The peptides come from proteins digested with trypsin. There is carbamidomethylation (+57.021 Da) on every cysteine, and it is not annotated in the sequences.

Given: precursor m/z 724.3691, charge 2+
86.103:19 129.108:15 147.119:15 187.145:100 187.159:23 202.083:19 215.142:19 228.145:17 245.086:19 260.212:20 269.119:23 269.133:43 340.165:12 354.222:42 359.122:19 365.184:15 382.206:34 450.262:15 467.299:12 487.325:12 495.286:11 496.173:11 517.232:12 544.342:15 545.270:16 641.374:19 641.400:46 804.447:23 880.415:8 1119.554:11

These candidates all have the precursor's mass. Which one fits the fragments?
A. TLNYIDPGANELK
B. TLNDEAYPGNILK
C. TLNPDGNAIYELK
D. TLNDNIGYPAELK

Which one? B, TLNDEAYPGNILK. Matched ions (b and y): 2 for A, 6 for B, 2 for C and 2 for D.

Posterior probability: 0.99
Peak identities:
187.145 → a2
641.400 → y6
382.206 → internal-PGNI
269.119 → internal-PGN
804.447 → y7
215.142 → b2
359.122 → internal-NDE
544.342 → y5
487.325 → y4
495.286 → internal-PGNIL
1119.554 → y10